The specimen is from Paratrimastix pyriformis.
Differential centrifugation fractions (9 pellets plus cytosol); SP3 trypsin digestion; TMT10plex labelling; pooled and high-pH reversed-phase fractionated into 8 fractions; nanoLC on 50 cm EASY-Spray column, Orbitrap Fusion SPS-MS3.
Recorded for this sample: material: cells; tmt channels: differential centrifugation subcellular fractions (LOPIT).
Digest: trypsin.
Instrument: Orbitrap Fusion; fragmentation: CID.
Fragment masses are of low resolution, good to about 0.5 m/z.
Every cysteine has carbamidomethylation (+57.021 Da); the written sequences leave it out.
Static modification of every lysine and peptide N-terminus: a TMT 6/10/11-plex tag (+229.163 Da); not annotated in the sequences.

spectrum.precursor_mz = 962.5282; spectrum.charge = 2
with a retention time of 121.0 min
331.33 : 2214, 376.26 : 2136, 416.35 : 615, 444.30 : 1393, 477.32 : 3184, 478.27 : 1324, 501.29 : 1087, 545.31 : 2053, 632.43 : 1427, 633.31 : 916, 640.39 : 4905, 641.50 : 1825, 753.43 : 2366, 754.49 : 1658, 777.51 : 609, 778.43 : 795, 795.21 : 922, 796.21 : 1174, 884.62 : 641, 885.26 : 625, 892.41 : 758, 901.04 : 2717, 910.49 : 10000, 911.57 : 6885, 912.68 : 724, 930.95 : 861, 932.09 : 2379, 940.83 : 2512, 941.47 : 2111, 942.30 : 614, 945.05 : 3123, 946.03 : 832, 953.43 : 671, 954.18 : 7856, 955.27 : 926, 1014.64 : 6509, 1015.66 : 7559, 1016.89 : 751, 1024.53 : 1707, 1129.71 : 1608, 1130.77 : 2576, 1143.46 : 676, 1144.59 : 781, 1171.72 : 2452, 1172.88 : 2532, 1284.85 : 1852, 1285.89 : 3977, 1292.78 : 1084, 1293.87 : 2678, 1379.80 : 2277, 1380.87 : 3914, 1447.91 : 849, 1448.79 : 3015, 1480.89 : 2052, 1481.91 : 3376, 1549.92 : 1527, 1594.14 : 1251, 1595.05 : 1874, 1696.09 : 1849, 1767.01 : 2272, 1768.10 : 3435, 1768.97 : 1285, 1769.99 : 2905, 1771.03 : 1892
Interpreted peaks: 910.49 -> b6; 911.57 -> b6 M+1; 1014.64 -> y6; 640.39 -> y3; 477.32 -> y2; 1171.72 -> b8; 753.43 -> y4; 1379.80 -> y9; 331.33 -> b1; 376.26 -> y1; 545.31 -> b3; 1480.89 -> y10; 1284.85 -> b9; 641.50 -> y3 M+1; 1024.53 -> b7; 1129.71 -> y7; 632.43 -> b4; 444.30 -> b2; 478.27 -> y2 M+1; 1594.14 -> y11; 1292.78 -> y8; 1447.91 -> b10; 778.43 -> b5-NH3; 892.41 -> b6-H2O; 1143.46 -> a8; 953.43 -> precursor-H2O^2; 416.35 -> a2; 777.51 -> b5-H2O
ID: TLTSYDNFLYTK
How sure: 99%
Elemental formula: C84[13C]8H140N16[15N]2O26 | Intensity explained: 45% | Cleavages seen: 11 of 11 | Protein: Dynein intermediate chain 2 (PAPYR_2224, A0ABQ8UPV8) | Order taken from the database: none